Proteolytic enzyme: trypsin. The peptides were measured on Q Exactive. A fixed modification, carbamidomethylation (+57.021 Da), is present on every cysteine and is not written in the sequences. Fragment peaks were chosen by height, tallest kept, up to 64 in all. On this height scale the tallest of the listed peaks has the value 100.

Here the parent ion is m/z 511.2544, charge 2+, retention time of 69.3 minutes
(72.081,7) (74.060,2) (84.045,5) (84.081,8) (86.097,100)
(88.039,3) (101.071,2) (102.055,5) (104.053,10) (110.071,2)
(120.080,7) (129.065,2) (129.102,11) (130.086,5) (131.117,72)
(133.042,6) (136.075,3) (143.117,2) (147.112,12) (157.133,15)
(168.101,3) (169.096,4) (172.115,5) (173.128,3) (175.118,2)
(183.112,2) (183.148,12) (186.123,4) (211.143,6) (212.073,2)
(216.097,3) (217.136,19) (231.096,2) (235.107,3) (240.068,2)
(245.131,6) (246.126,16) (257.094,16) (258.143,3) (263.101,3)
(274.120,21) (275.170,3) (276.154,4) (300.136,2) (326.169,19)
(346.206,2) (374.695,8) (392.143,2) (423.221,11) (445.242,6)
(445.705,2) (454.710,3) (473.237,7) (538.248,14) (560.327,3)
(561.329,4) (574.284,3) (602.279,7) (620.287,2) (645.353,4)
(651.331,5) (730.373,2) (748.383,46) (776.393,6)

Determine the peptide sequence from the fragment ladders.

The precursor appears at m/z 511.2544 with charge 2+; its neutral mass is 1020.494 Da.

Beginning at water plus a proton (19.018), read the y ions from the C-terminus:
y1 147.112: +128.094 = K
y2 276.154: +129.042 = E
y3 423.221: +147.067 = F
y4 538.248: +115.027 = D
y5 651.331: +113.083 = L/I
y6 748.383: +97.052 = P
From the last y ion up to MH+: 273.12 = possibly C(+57.02) + L/I, or S + W (order not shown)

Putting the steps together: <gap 273.12>PLDFEK. This is not a full sequence. L = Leu or Ile.

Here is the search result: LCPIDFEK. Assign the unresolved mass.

273.12 = LC[Carbamidomethyl] (calculated 273.115)
Whole peptide: calculated 1020.495 Da, measured 1020.494.

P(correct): 99%
Peaks accounted for:
84.045 → immonium E-H2O
84.081 → immonium K-NH3
86.097 → immonium L/I
88.039 → immonium D
102.055 → immonium E
120.080 → immonium F
129.102 → y1-H2O
130.086 → y1-NH3
133.042 → immonium C(cam)
147.112 → y1
183.148 → internal PI-CO
211.143 → internal PI
235.107 → internal DF-CO
246.126 → a2
258.143 → y2-H2O
263.101 → internal DF
274.120 → b2
276.154 → y2
326.169 → y5^2
374.695 → y6^2
392.143 → internal DFE
423.221 → y3
445.705 → y7-H2O^2
454.710 → y7^2
473.237 → internal PIDF
538.248 → y4
602.279 → internal PIDFE
651.331 → y5
730.373 → y6-H2O
748.383 → y6